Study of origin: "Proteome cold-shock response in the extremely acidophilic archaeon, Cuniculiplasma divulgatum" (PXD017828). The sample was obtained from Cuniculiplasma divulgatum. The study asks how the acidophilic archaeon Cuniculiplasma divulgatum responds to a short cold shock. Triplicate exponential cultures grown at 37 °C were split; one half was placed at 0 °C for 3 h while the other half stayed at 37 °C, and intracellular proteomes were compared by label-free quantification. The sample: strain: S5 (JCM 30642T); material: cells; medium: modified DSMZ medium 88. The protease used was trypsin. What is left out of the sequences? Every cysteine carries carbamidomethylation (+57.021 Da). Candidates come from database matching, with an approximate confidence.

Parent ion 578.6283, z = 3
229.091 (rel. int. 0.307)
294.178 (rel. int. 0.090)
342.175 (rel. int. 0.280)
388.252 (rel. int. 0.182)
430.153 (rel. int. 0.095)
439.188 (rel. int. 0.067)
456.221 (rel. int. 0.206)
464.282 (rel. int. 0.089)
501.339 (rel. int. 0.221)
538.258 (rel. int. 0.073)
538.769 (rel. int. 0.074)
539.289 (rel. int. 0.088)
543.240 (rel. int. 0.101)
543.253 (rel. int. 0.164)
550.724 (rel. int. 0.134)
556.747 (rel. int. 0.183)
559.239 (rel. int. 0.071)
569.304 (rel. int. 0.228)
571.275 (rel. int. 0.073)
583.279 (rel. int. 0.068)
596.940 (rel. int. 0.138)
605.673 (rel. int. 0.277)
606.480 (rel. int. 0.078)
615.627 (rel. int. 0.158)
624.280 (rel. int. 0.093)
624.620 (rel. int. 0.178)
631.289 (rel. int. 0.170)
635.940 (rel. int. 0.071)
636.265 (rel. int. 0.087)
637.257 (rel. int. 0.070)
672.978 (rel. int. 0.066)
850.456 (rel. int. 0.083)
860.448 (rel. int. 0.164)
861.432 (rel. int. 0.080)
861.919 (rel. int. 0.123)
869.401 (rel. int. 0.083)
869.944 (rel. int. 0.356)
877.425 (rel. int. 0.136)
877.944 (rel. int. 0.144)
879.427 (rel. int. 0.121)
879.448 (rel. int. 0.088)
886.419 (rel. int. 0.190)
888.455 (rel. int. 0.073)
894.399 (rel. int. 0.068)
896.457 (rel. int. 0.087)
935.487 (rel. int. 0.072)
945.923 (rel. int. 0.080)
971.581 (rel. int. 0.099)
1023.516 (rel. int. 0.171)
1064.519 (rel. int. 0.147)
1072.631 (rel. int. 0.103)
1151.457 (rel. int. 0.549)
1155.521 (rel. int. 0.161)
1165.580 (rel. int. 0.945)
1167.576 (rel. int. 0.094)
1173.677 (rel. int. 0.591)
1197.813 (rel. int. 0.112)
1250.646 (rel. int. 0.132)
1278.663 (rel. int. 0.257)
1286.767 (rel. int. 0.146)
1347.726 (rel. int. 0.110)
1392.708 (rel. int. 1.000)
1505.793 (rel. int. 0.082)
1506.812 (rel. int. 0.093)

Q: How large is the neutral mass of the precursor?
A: The m/z less the proton mass (1.00728), all multiplied by 3, is 1732.863 Da.

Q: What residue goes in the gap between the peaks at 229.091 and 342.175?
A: Delta = 113.084; match: leucine or isoleucine (L/I) (residue mass 113.084).

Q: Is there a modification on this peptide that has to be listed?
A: The answer is no.

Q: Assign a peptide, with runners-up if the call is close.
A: NNINITEDQLDGLFK
Match confidence: 99%
Lower-ranked matches: none

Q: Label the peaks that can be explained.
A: 294.178 (y2), 464.282 (y4), 935.487 (y8), 1064.519 (y9), 1165.580 (y10), 583.279 (y10²⁺), 1278.663 (y11), 1392.708 (y12), 1505.793 (y13), 229.091 (b2), 342.175 (b3), 456.221 (b4), 569.304 (b5), 439.188 (b4-NH3)

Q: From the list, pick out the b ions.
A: b2, b3, b4 and b5.

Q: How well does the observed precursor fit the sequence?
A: m/z (calc) = 578.6283; error = -0.1 ppm.

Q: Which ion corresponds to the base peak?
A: m/z 1392.708 is y12: the last 12 residues (NITEDQLDGLFK), charge 1+.

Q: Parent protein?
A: Type III restriction-modification system subunit M (CSP5_1792, A0A1N5WEL5), residues 192 to 206.